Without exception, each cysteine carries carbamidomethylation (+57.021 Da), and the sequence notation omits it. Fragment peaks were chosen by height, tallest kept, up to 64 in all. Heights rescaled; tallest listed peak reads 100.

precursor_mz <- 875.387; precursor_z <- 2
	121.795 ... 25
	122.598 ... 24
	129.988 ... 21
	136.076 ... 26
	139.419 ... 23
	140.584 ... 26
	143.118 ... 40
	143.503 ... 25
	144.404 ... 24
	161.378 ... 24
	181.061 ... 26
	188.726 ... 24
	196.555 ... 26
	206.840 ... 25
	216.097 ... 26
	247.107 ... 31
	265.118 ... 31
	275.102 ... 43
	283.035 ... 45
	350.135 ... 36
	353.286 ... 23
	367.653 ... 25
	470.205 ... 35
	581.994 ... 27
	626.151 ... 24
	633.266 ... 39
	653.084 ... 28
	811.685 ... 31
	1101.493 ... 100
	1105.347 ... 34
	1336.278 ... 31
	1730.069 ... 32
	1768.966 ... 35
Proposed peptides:
#1 EYGIADPEEIYCYK (good)
Modified residues: only the fixed ones
Elemental formula: C79H112N16O27S
Monoisotopic mass: 1748.7604 Da
Share of listed intensity explained: 30%
Source protein: Acyl-coenzyme A oxidase (ACOX1, A0A671YGZ3)
Protein positions: 81-94
Species: Sparus aurata
Observed mass: 1748.759 Da
Fragment ions:
136.076 immonium Y
265.118 a2
275.102 b2-H2O
350.135 b3
470.205 y3
633.266 y4
1101.493 y8

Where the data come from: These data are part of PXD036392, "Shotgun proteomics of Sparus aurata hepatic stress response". The sample originates from Sparus aurata. Sample conditions: material: liver; trial: net handling; time: 45 days. Cleavage enzyme: trypsin. Instrument for these spectra: Q Exactive.